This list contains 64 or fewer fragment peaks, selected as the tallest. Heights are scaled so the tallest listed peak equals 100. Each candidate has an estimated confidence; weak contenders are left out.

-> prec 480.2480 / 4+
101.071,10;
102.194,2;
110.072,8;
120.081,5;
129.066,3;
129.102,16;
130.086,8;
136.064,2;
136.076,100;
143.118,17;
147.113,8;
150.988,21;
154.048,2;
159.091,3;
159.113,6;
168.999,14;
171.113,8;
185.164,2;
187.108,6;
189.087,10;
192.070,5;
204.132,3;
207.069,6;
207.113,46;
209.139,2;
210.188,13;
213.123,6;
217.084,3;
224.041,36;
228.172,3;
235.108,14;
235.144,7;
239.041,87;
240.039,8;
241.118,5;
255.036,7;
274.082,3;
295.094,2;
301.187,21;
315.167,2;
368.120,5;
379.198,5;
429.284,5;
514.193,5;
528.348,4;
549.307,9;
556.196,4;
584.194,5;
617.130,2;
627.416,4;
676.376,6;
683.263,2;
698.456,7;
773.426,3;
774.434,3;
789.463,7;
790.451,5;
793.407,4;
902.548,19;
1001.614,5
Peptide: AYVSEDDHVLLFRPEK, 90%
Chemical formula: C87H132N22O27
Calculated monoisotopic mass: 1916.9632 Da
Precursor error: -0.2 ppm
Explained intensity: 40%
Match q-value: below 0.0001
Order not shown by the fragments: A1-Y2, V3-H8, F12-R13, P14-E15
Fragment ions:
110.072: Imm-H
120.081: Imm-F
129.102: y(1)-H2O
130.086: y(1)-NH3
136.076: Imm-Y
147.113: y(1)
187.108: y(3)++
207.113: a(2)
235.108: b(2)
368.120: int DDH
676.376: y(5)
789.463: y(6)
902.548: y(7)
1001.614: y(8)

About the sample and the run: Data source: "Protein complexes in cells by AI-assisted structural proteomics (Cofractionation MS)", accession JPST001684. The sample is from Bacillus subtilis subsp. subtilis str. 168. Sample details: strain: 168. Peptides were produced with trypsin as the protease. Acquisition was done on Q Exactive.